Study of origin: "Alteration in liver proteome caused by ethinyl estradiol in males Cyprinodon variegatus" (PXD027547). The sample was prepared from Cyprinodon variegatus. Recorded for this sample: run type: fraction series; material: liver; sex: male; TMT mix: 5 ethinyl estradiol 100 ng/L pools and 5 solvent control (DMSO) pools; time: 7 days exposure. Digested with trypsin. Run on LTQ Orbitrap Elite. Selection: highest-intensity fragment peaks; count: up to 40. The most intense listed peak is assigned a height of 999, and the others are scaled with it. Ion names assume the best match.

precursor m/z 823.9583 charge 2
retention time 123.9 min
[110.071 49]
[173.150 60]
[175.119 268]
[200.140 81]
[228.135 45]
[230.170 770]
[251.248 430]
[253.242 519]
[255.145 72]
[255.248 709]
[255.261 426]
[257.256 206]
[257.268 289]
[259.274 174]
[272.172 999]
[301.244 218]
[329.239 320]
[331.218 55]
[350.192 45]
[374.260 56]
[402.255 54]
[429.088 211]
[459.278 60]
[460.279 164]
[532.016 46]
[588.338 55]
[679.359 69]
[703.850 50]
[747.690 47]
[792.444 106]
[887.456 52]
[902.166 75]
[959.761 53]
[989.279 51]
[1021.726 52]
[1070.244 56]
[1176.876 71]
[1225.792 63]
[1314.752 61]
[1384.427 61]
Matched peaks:
m/z 175.119: y(1) +R
m/z 272.172: y(2) +P
m/z 331.218: b(1) +[TMT6plex]-T
m/z 402.255: b(2) +A
m/z 459.278: b(3) +G
m/z 679.359: b(5) +YG
m/z 792.444: b(6) +I
m/z 255.145: y(2)-NH3
m/z 374.260: a(2)
m/z 230.170: cleaved tag
Interpretation: [TMT6plex]-TAGYGINILGADPR 99%
PTMs: a TMT 6/10/11-plex tag on the N-terminus
Chemical formula: C70[13C]4H120N19[15N]O22
Calculated monoisotopic mass: 1645.8991 Da
Error: +1.8 ppm
Share of listed intensity explained: 35%
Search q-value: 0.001
Protein: Complement component C9 (A0A3Q2C6D0)
Residues: 152-165
Observed mass: 1645.902 Da